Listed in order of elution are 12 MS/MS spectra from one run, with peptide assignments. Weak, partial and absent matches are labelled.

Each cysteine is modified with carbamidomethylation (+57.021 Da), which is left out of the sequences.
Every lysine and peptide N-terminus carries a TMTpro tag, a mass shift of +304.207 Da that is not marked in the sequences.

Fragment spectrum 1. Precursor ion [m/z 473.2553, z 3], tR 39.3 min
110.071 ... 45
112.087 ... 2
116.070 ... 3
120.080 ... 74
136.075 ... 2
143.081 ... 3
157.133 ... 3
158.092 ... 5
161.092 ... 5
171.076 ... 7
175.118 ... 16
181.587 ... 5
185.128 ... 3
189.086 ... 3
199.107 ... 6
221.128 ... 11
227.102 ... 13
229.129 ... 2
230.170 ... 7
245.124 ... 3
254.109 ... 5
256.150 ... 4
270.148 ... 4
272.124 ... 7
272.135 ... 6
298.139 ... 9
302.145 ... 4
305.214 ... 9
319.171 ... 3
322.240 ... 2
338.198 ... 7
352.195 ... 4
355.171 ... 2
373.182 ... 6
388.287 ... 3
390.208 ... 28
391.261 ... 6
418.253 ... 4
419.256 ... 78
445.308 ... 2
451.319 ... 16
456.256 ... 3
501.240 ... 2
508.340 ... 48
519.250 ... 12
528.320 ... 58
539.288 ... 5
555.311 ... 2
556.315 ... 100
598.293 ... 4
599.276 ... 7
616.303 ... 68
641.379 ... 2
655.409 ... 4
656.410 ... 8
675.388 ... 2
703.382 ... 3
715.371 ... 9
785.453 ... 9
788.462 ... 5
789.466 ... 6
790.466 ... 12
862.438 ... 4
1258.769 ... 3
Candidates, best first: {"NHFVPEAGSR": "almost certain, 99%"}
Assigned peaks: y1 = 175.118; y3 = 319.171; y4 = 390.208; y5 = 519.250; y6 = 616.303; y7 = 715.371; y8 = 862.438; b1 = 419.256; b2 = 556.315; b3 = 703.382; b3++ = 352.195; y1-NH3 = 158.092; y2-NH3 = 245.124; y3-NH3 = 302.145; y4-NH3 = 373.182; y5-H2O = 501.240; y6-H2O = 598.293; y6-NH3 = 599.276; b2-NH3 = 539.288; b2-NH3++ = 270.148; a1 = 391.261; a2 = 528.320; a3 = 675.388; int PE-CO = 199.107; int PE = 227.102; int PEA = 298.139; imm(H) = 110.071; imm(R-NH3) = 112.087; imm(F) = 120.080; intact tag = 305.214

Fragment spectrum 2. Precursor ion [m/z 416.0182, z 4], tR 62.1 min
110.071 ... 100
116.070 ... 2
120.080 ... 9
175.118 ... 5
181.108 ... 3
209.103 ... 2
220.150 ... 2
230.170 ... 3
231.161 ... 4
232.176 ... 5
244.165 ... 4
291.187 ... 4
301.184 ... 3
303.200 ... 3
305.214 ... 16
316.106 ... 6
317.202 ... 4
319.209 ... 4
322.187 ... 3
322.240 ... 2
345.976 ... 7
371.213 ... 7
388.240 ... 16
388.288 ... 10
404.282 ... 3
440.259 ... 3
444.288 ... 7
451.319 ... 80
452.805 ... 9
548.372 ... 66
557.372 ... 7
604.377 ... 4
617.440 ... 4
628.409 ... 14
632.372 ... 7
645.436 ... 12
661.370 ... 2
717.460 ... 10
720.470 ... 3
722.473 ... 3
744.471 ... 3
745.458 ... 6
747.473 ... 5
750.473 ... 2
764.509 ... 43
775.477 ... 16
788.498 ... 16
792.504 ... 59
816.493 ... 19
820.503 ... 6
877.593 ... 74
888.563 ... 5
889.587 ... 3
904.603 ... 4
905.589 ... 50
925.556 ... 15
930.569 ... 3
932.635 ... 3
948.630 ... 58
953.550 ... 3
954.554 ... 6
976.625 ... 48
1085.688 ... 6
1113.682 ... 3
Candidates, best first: {"RLAFIAHPK": "almost certain, 99%"}
Assigned peaks: y1 = 451.319; y2 = 548.372; b1++ = 231.161; b3 = 645.436; b4 = 792.504; b5 = 905.589; b6 = 976.625; b7 = 1113.682; b2-NH3 = 557.372; b3-NH3 = 628.409; b4-NH3 = 775.477; b4-NH3++ = 388.240; b5-NH3 = 888.563; b5-H2O++ = 444.288; a3 = 617.440; a4 = 764.509; a5 = 877.593; a6 = 948.630; a7 = 1085.688; int AH-CO = 181.108; int AH = 209.103; int IAH = 322.187; imm(H) = 110.071; imm(F) = 120.080; intact tag = 305.214

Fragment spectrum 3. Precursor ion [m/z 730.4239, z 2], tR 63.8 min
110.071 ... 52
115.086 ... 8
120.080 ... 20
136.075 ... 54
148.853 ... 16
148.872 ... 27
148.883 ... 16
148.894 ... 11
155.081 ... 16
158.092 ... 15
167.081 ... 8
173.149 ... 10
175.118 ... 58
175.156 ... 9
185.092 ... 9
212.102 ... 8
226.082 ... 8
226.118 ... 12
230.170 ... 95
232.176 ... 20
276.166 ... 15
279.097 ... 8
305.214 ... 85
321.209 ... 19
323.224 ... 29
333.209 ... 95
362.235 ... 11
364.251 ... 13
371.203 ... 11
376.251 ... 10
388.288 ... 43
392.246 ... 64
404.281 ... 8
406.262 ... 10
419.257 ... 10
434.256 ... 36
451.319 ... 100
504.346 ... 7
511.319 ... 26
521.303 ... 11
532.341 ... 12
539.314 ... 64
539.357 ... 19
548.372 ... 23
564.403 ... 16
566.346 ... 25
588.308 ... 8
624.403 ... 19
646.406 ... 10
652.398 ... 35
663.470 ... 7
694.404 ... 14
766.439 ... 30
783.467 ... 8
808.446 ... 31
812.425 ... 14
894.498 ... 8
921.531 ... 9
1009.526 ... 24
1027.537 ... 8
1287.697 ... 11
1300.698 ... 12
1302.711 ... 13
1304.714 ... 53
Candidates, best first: {"SFINQDK": "almost certain, 99%"}
Assigned peaks: y1 = 451.319; y2 = 566.346; y3 = 694.404; y4 = 808.446; y5 = 921.531; b1 = 392.246; b2 = 539.314; b3 = 652.398; b4 = 766.439; b5 = 894.498; b6 = 1009.526; b2-H2O = 521.303; a1 = 364.251; a2 = 511.319; a3 = 624.403; imm(F) = 120.080; intact tag = 305.214

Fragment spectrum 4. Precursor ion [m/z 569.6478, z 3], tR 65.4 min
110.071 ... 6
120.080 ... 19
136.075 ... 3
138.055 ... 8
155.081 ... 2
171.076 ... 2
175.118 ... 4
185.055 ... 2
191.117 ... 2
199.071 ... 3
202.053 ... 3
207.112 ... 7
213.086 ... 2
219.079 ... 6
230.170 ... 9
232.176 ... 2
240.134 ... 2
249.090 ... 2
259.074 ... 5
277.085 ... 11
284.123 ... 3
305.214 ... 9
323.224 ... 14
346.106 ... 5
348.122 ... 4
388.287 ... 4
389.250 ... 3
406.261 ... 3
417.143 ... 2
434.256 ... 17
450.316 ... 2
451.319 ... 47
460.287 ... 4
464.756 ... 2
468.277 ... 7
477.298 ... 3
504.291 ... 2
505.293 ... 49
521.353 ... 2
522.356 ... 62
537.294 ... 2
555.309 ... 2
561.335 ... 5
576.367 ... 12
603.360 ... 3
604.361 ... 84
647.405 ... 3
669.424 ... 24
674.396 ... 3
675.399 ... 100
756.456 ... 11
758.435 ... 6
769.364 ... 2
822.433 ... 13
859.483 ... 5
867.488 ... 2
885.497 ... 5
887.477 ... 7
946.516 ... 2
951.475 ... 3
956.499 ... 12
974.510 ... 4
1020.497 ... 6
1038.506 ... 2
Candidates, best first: {"EAVAM(ox)ESFAK": "almost certain, 99%"}
Assigned peaks: y1 = 451.319; y2 = 522.356; y3 = 669.424; y4 = 756.456; y5 = 885.497; b1 = 434.256; b2 = 505.293; b3 = 604.361; b4 = 675.399; b5 = 822.433; b6 = 951.475; b7 = 1038.506; y5-H2O = 867.488; b5-CH4SO = 758.435; b6-CH4SO = 887.477; b7-CH4SO = 974.510; b7-H2O = 1020.497; a1 = 406.261; a2 = 477.298; a3 = 576.367; a4 = 647.405; int AM(ox) = 219.079; int M(ox)E-CO = 249.090; int M(ox)E-H2O = 259.074; int M(ox)E = 277.085; int AM(ox)E = 348.122; imm(F) = 120.080; intact tag = 305.214

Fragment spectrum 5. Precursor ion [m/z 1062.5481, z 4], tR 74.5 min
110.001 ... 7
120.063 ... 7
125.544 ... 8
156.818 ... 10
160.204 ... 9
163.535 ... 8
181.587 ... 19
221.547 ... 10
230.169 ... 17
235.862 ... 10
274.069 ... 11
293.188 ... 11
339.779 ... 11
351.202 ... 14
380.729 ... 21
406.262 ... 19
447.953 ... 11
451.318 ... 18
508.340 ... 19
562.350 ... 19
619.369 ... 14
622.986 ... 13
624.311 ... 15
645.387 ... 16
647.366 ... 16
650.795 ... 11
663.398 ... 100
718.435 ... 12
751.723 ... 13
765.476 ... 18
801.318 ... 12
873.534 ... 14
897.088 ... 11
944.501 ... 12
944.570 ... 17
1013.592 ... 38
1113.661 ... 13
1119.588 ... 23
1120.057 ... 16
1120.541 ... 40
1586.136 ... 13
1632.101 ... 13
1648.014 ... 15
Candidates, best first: {"TVGTPIASVPGSTNTGTVPGSEKDSDPM(ox)ETEEK": "about even, 60%", "other": "about even, 40%"}
Assigned peaks: y1 = 451.318; b1 = 406.262; b3 = 562.350; b4 = 663.398; b6 = 873.534; b7 = 944.570; y7-CH4SO = 1119.588; b4-H2O = 645.387; b8-H2O = 1013.592

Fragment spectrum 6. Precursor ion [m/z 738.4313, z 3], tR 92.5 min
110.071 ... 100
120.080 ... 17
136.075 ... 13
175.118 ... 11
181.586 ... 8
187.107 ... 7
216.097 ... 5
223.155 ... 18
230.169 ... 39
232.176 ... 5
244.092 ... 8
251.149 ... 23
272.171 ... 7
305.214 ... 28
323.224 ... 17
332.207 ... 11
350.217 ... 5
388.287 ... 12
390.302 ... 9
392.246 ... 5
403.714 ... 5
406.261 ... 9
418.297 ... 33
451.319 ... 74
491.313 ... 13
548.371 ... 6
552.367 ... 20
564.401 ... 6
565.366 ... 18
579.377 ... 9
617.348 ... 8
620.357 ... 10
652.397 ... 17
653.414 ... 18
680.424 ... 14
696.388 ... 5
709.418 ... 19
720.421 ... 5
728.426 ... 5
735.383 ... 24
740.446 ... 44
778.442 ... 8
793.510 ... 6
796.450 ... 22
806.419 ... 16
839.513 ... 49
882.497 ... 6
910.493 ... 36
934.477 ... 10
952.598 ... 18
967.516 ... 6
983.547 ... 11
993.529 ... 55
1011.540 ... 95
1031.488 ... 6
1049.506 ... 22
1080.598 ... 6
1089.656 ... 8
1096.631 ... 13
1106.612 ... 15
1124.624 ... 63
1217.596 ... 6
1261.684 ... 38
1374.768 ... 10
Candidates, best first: {"LFSGSNTLHLVSTTK": "almost certain, 99%"}
Assigned peaks: y1 = 451.319; y2 = 552.367; y3 = 653.414; y4 = 740.446; y5 = 839.513; y6 = 952.598; y7 = 1089.656; b1 = 418.297; b2 = 565.366; b3 = 652.397; b4 = 709.418; b5 = 796.450; b6 = 910.493; b7 = 1011.540; b8 = 1124.624; b9 = 1261.684; b10 = 1374.768; b5-H2O = 778.442; b7-H2O = 993.529; b8-H2O = 1106.612; a1 = 390.302; a6 = 882.497; a7 = 983.547; a8 = 1096.631; int VS = 187.107; int NT = 216.097; int LH-CO = 223.155; int LH = 251.149; int HLV = 350.217; imm(H) = 110.071; imm(F) = 120.080; intact tag = 305.214

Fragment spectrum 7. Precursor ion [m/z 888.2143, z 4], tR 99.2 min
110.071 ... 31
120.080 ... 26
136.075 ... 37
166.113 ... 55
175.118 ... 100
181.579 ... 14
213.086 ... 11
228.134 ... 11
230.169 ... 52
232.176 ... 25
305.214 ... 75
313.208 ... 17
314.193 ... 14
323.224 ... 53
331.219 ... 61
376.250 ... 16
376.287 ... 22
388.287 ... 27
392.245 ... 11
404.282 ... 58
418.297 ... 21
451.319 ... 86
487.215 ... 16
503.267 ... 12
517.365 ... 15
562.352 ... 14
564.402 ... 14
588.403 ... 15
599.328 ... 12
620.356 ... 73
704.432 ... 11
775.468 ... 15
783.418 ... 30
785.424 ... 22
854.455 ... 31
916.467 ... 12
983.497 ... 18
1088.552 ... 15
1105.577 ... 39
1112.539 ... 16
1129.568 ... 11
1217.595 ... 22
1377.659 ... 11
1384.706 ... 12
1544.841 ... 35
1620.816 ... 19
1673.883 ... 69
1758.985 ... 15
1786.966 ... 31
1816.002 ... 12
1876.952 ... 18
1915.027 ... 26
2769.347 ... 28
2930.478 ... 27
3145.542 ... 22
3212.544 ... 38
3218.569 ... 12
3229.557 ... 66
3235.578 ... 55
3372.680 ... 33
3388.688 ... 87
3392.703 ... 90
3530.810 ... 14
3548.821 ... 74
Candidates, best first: {"VTDYAEEKEIQSSNLETAMSVIGDRR": "almost certain, 99%"}
Assigned peaks: y1 = 175.118; y2 = 331.219; y2++ = 166.113; y4 = 503.267; y10 = 1105.577; y17 = 1876.952; y23 = 2930.478; b1 = 404.282; b3 = 620.356; b4 = 783.418; b5 = 854.455; b6 = 983.497; b7 = 1112.539; b8 = 1544.841; b9 = 1673.883; b10 = 1786.966; b11 = 1915.027; y2-H2O = 313.208; y2-NH3 = 314.193; y5-NH3 = 599.328; y7-NH3 = 785.424; y8-NH3 = 916.467; y10-NH3 = 1088.552; y11-NH3 = 1217.595; a1 = 376.287; int NL = 228.134; int EK = 562.352; imm(Y) = 136.075; intact tag = 305.214

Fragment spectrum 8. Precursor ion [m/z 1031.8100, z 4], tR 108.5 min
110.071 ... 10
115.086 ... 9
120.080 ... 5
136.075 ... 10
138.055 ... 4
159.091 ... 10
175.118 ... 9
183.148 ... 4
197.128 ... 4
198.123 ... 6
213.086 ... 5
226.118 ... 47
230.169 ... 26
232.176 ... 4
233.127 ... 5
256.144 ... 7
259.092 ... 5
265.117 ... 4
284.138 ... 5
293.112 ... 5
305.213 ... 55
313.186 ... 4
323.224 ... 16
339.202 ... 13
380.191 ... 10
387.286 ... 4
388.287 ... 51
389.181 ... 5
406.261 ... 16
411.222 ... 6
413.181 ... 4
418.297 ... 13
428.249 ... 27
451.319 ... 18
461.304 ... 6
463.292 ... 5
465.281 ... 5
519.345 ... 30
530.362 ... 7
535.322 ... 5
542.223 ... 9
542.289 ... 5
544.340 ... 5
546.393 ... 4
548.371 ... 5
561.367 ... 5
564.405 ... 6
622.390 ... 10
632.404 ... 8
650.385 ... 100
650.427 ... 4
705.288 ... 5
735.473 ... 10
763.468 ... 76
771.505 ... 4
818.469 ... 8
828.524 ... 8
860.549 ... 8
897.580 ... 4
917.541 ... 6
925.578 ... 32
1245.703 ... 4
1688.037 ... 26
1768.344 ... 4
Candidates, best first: {"TLMIPGPQLKPWEEYEETQGEAQKPQLA": "highly likely, 90%"}
Assigned peaks: y4 = 428.249; y5 = 860.549; y9 = 1245.703; b1 = 406.261; b2 = 519.345; b3 = 650.385; b4 = 763.468; b6 = 917.541; b10 = 1688.037; y3-H2O = 313.186; y4-NH3 = 411.222; a3 = 622.390; a4 = 735.473; int PQL = 339.202; int PGPQ = 380.191; int PWE = 413.181; int PWEE = 542.223; int AQK = 632.404; int PWEEY = 705.288; int PQLK = 771.505; int PGPQLK = 925.578; imm(Y) = 136.075; imm(W) = 159.091; intact tag = 305.213

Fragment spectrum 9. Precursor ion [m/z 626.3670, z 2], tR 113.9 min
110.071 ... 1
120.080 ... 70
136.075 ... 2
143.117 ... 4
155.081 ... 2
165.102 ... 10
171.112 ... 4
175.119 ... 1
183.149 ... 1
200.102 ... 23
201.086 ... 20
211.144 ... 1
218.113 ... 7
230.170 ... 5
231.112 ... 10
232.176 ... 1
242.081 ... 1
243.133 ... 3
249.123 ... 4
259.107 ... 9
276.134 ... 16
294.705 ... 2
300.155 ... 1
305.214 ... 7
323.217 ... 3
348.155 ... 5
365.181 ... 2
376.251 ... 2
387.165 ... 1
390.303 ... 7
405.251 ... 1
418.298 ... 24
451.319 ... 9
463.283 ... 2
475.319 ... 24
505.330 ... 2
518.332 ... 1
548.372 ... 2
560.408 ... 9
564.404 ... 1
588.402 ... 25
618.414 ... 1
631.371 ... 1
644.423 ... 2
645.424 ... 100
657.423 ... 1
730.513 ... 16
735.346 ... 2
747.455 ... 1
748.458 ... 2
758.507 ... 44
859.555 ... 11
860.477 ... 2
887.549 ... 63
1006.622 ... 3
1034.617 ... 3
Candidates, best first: {"LGLGLEFQA": "almost certain, 99%"}
Assigned peaks: y2 = 218.113; y3 = 365.181; b1 = 418.298; b2 = 475.319; b3 = 588.402; b4 = 645.424; b5 = 758.507; b6 = 887.549; b7 = 1034.617; y2-H2O = 200.102; y2-NH3 = 201.086; y3-NH3 = 348.155; a1 = 390.303; a3 = 560.408; a5 = 730.513; a6 = 859.555; a7 = 1006.622; int GL-CO = 143.117; int GL = 171.112; int LE = 243.133; int FQ = 276.134; int GLE = 300.155; imm(F) = 120.080; intact tag = 305.214

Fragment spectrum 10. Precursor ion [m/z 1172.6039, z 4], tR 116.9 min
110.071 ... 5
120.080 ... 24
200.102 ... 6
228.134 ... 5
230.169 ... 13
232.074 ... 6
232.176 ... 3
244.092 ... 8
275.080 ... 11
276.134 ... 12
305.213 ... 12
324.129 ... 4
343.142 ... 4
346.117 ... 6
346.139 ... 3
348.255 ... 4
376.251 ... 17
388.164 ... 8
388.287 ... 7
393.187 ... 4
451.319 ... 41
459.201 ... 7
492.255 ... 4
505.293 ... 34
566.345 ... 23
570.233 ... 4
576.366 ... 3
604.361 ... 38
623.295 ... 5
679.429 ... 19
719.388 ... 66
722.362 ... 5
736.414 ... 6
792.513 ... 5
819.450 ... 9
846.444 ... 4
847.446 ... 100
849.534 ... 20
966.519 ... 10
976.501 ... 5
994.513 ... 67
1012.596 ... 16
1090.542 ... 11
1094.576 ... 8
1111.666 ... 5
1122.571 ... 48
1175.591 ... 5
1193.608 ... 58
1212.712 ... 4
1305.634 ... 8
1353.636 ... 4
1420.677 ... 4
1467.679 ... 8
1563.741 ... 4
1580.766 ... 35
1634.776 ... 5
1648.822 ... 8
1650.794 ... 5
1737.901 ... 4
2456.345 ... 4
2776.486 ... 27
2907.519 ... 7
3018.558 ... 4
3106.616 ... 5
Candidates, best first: {"AEVDQFQACNLAQMPSHAVMVRPDTNIFTVYGLLDK": "almost certain, 99%"}
Assigned peaks: y1 = 451.319; y2 = 566.345; y3 = 679.429; y4 = 792.513; y5 = 849.534; y6 = 1012.596; y7 = 1111.666; y8 = 1212.712; y19 = 2456.345; y19+++ = 819.450; b1 = 376.251; b2 = 505.293; b3 = 604.361; b4 = 719.388; b5 = 847.446; b6 = 994.513; b7 = 1122.571; b8 = 1193.608; b9 = 1353.636; b10 = 1467.679; b11 = 1580.766; y24-H2O = 3018.558; b6-H2O = 976.501; b8-H2O = 1175.591; b11-NH3 = 1563.741; b12-NH3 = 1634.776; a1 = 348.255; a3 = 576.366; a6 = 966.519; a7 = 1094.576; int QA = 200.102; int NL = 228.134; int AC = 232.074; int DQ = 244.092; int CN = 275.080; int QF = 276.134; int ACN = 346.117; int CNL = 388.164; int PSHA = 393.187; int ACNL = 459.201; int PSHAV = 492.255; int PSHAVM = 623.295; imm(H) = 110.071; imm(F) = 120.080; intact tag = 305.213

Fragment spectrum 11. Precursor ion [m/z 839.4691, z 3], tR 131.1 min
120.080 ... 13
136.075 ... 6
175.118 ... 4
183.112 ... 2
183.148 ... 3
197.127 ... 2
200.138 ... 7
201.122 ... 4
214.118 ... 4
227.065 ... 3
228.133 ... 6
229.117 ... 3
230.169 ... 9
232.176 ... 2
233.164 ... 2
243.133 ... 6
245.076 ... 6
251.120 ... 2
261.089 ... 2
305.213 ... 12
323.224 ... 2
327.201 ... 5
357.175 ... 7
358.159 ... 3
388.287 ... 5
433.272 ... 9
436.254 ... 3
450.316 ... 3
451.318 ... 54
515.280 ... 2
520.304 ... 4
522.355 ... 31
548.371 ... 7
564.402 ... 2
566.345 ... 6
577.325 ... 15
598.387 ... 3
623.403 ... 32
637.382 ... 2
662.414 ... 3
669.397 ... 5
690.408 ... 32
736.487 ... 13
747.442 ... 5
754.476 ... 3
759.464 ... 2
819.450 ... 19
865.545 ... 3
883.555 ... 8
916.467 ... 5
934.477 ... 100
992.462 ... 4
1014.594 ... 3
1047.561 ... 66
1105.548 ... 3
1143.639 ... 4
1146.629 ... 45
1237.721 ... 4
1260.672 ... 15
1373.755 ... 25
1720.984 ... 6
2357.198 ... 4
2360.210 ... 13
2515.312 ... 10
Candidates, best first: {"QSGIEDLVNIEMFLTAK": "almost certain, 99%"}
Assigned peaks: y1 = 451.318; y2 = 522.355; y3 = 623.403; y4 = 736.487; y5 = 883.555; y6 = 1014.594; y7 = 1143.639; b1 = 433.272; b2 = 520.304; b3 = 577.325; b4 = 690.408; b5 = 819.450; b6 = 934.477; b7 = 1047.561; b8 = 1146.629; b9 = 1260.672; b10 = 1373.755; y5-H2O = 865.545; b6-H2O = 916.467; a4 = 662.414; int NI-CO = 200.138; int DL-CO = 201.122; int VN = 214.118; int ED-H2O = 227.065; int NI = 228.133; int DL = 229.117; int IE = 243.133; int ED = 245.076; int EM = 261.089; int LVN = 327.201; int NIE = 357.175; int IED = 358.159; imm(F) = 120.080; intact tag = 305.213

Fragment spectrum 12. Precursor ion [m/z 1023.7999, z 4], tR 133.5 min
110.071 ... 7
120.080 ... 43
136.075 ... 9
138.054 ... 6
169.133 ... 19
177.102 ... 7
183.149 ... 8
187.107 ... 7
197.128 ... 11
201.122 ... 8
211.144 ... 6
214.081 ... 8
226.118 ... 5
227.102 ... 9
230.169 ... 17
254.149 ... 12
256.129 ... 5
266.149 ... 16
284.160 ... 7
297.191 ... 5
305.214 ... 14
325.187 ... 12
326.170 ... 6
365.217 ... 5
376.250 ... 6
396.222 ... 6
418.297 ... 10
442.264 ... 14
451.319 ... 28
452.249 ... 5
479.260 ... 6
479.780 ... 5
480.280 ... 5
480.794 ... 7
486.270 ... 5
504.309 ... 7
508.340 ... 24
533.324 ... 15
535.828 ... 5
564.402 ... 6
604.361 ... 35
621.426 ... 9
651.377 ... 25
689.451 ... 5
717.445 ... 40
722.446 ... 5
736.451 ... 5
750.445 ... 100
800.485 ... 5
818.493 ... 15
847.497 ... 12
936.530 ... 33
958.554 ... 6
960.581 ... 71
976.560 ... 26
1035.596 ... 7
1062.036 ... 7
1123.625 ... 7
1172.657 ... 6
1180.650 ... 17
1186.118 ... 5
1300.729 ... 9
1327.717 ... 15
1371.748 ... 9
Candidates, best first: {"LDALTTGFGFPVGAATLADEVGVDVAQHVAEDLGK": "almost certain, 99%"}
Assigned peaks: y1 = 451.319; y2 = 508.340; y3 = 621.426; y4 = 736.451; y6 = 936.530; y7 = 1035.596; y8 = 1172.657; y10 = 1371.748; b1 = 418.297; b2 = 533.324; b3 = 604.361; b4 = 717.445; b5 = 818.493; b7 = 976.560; b8 = 1123.625; b9 = 1180.650; b10 = 1327.717; b5-H2O = 800.485; b7-H2O = 958.554; a4 = 689.451; int PV-CO = 169.133; int PV = 197.128; int PVG = 254.149; int PVGA = 325.187; int PVGAA = 396.222; imm(H) = 110.071; imm(F) = 120.080; intact tag = 305.214

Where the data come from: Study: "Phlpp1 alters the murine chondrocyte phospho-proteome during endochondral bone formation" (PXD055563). The sample analysed here came from Mus musculus. The sample: material: chondrocytes; extract: total protein (unenriched); fraction: 11. Proteolysis was carried out with trypsin. Acquisition instrument: Orbitrap Fusion Lumos.